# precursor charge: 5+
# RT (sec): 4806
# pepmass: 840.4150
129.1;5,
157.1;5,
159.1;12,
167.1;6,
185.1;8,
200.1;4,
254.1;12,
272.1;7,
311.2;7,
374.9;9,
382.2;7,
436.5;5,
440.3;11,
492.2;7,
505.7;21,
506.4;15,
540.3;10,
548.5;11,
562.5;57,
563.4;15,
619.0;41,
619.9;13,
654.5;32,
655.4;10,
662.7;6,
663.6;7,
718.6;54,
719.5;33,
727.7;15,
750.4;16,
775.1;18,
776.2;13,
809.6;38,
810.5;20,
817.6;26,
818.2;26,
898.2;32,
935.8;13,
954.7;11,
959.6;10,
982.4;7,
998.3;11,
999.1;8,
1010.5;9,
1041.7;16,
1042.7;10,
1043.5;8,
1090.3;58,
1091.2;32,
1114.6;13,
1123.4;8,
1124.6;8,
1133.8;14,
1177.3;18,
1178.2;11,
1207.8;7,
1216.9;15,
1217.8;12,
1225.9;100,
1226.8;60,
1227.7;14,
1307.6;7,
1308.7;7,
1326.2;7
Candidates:
1) RHSHDDMMLLAQLSLPSSPSSLNEDSLSTTSELLSSRR [secure, 99%]
Formula: C173H289N53O64S2 | Calculated monoisotopic mass: 4197.0430 Da | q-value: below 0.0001 | Order not shown by the fragments: R1-D6, L10-A11, S14-L15, N23-R38
Identified fragments: a(1) = 129.1; y(1)-H2O = 157.1; b(6)++ = 374.9; b(7)++ = 440.3; b(8)++ = 505.7; b(9)++ = 562.5; b(10)++ or y(11)++ = 619.0; b(11)++ = 654.5; b(12)++ = 718.6; b(13)++ = 775.1; y(23)+++ = 817.6; y(16)++ = 898.2; y(17)++ = 954.7; y(18)++ = 998.3; b(8) or b(18)++ = 1010.5; y(19)++ = 1041.7; y(20)++ = 1090.3; b(9) = 1123.4; y(21)-H2O++ = 1124.6; y(21)++ = 1133.8; y(22)++ = 1177.3; y(23)++ = 1225.9; b(11) = 1307.6; b(11) isotope = 1308.7

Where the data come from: Material from Mus musculus was analysed. Sample conditions: strain: TX1072 female embryonic stem cell line or derived clone; material: embryonic stem cell nuclear extract; extract: anti-FLAG immunoprecipitation, on-bead digest. Protein cleavage by trypsin. MS instrument: Orbitrap Fusion | fragmentation: HCD. The fragment scans are low resolution (about ±0.5 m/z).